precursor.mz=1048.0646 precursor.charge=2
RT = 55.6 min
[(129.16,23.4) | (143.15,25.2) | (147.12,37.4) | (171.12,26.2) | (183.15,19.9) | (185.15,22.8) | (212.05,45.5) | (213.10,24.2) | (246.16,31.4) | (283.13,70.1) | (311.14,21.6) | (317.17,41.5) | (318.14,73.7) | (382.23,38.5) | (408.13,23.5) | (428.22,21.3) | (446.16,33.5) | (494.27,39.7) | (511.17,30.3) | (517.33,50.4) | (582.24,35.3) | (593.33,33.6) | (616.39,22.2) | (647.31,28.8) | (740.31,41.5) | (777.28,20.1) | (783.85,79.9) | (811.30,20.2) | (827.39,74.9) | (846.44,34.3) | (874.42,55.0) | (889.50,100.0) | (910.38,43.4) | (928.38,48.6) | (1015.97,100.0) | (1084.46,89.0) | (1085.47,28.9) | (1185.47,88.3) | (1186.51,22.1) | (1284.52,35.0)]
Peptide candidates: {"GLM(ox)PNPK(cam)VGTVTPNVAEAVK": "likely"}
Precursor neutral mass: 2094.115 Da
Peak assignments:
| m/z | ion |
|---|---|
| 147.12 | y1 |
| 246.16 | y2 |
| 317.17 | y3 |
| 446.16 | y4 |
| 517.33 | y5 |
| 616.39 | y6 |
| 827.39 | y8 |
| 928.38 | y9 |
| 1185.47 | y12 |
| 593.33 | y12++ |
| 1284.52 | y13 |
| 783.85 | y15++ |
| 889.50 | y17++ |
| 171.12 | b2 |
| 318.14 | b3 |
| 811.30 | b7 |
| 910.38 | b8 |
| 740.31 | b14++ |
| 129.16 | y1-H2O |
| 428.22 | y4-H2O |
| 511.17 | b5-H2O |
| 143.15 | a2 |
| 1186.51 | y12 iso1 |

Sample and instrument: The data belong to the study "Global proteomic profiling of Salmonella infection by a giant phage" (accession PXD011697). Organism(s): Salmonella phage SPN3US. Sample details: material: cells; medium: M9CA medium with glucose. Cleavage enzyme: trypsin. The instrument used was Orbitrap Fusion Lumos. Low-resolution MS/MS; allow 0.5 m/z on fragment masses.